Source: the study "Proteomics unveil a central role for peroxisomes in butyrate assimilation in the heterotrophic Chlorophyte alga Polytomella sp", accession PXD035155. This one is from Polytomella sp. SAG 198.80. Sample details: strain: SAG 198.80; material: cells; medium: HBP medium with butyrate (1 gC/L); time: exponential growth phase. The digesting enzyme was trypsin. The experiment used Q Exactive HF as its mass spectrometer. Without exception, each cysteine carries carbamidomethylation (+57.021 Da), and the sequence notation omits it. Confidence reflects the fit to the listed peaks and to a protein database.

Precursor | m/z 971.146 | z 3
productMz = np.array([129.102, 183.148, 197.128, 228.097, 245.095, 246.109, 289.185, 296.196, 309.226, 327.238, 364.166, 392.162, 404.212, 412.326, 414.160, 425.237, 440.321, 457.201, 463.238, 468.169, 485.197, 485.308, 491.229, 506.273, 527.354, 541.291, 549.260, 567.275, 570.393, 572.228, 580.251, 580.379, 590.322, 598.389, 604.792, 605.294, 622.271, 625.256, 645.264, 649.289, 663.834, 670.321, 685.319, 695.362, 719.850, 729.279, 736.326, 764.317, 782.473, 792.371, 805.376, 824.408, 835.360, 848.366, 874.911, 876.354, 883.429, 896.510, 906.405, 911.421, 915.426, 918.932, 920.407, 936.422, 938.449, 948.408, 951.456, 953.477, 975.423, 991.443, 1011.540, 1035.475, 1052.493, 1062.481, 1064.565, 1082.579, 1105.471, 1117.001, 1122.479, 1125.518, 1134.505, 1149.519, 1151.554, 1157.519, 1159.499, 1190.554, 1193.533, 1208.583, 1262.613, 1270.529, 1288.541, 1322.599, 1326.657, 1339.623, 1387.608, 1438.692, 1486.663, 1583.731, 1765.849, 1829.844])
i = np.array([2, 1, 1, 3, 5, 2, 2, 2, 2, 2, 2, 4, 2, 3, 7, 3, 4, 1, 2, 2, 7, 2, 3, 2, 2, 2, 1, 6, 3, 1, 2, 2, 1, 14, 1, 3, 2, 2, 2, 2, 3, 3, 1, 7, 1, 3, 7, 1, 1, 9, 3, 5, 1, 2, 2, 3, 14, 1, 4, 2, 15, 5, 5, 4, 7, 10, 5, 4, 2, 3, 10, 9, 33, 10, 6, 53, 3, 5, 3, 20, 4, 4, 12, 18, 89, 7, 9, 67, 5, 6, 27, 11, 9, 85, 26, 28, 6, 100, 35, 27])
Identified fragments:
y12	1339.623
y11	1208.583
b11	1082.579
y16-CH4SO	1765.849
y9	1052.493
y13	1438.692
y16	1829.844
y21-CH4SO²⁺	1125.518
y21²⁺	1157.519
y16²⁺	915.426
b6	598.389
y16-CH4SO²⁺	883.429
y10	1151.554
y12-NH3	1322.599
b10	1011.540
y9-NH3	1035.475
b13	1326.657
y6	695.362
y8	938.449
int PSNDA	485.197
int PSND	414.160
b11-H2O	1064.565
y5	567.275
y7	824.408
int PM(ox)	245.095
b4	440.321
int PM(ox)F	392.162
int PM(ox)FV	491.229
a6	570.393
y12²⁺	670.321
b13²⁺	663.834
a4	412.326
b3	327.238
y4	404.212
y3	289.185
y1-H2O	129.102
b6-H2O	580.379
b5	527.354
b3-H2O	309.226
b10²⁺	506.273
int PM(ox)FVM	622.271
b12²⁺	590.322
y13²⁺	719.850
b9	896.510
y5-H2O	549.260
y11²⁺	604.792
int VNNE	457.201
b8	782.473
Best hit: KVVISAPSNDAPM(ox)FVMGVNNEKYDAAK
Conf.: high, 99%
Elemental formula: C127H203N33O41S2; Calculated monoisotopic mass: 2910.4256 Da; Intensity explained: 57%; Order taken from the database: K1-V3, P7-S8, A25-K27